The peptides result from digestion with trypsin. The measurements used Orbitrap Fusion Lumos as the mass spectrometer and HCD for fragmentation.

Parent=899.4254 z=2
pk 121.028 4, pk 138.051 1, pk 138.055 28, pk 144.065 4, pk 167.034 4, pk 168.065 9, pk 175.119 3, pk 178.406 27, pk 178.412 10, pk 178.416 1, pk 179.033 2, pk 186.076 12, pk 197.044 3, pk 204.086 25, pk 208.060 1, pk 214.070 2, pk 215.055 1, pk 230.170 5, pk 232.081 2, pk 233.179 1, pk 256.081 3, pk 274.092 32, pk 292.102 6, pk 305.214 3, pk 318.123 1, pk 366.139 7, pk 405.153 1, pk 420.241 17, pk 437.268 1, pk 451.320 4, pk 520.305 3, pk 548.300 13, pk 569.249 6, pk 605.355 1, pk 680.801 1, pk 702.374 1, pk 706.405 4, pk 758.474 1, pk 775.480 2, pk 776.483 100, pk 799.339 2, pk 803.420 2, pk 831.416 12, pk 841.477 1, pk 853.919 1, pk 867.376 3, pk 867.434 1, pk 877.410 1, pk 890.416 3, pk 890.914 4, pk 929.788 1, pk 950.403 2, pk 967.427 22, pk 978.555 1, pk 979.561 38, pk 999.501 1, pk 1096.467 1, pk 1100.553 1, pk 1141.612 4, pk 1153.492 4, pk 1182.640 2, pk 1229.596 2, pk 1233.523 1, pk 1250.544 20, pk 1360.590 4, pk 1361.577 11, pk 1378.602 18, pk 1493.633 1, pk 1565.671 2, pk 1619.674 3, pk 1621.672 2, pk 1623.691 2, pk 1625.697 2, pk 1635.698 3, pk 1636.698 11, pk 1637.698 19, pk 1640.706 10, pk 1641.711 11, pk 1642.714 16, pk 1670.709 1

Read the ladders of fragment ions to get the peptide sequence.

For precursor m/z 899.4254 and charge 2+: neutral mass 1796.836 Da.

Stepping through the y ions from the C-terminus, beginning from water plus a proton (19.018):
y1 175.119: +156.101 = R
y ion 569.249: +394.130 = a gap (residues unknown)
y ion 799.339: +230.090 = possibly E + T, or M + V (order not shown)
y ion 967.427: +168.088 = possibly A + P (order not shown)
y ion 1096.467: +129.040 = E
y ion 1153.492: +57.025 = G
y ion 1250.544: +97.052 = P
y ion 1378.602: +128.058 = Q
The whole peptide (MH+) lies 419.24 above the last y ion, matching D with the terminal +304.21

b series | from N-terminus | start H+ (1.007):
b1 420.241: +419.234 = D with the terminal +304.21
b2 548.300: +128.059 = Q
b4 702.374: +154.074 = possibly G + P (order not shown)
b5 831.416: +129.042 = E
b7 999.501: +168.085 = possibly A + P (order not shown)
b8 1100.553: +101.052 = T
b9 1229.596: +129.043 = E

So far the sequence reads (tmtpro)-DQPGE<168.085>TE<394.130>R, with masses in place of the unread parts.

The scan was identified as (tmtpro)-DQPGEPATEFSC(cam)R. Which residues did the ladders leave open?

The gap of 168.085 is PA, calculated 168.090.
The gap of 394.130 is FSC(cam), calculated 394.131.
The peptide's calculated mass is 1796.832 Da.

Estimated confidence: 99%
Peak labels:
175.119,y1+
569.249,y4+
799.339,y6+
967.427,y8+
1096.467,y9+
1153.492,y10+
1250.544,y11+
1378.602,y12+
420.241,b1+
548.300,b2+
702.374,b4+
831.416,b5+
999.501,b7+
1100.553,b8+
1229.596,b9+
318.123,y2-NH3+
405.153,y3-NH3+
950.403,y8-NH3+
1233.523,y11-NH3+
1360.590,y12-H2O+
1361.577,y12-NH3+
680.801,y12-H2O++
520.305,a2+
803.420,a5+
890.416,precursor-H2O++
890.914,precursor-NH3++
305.214,cleaved tag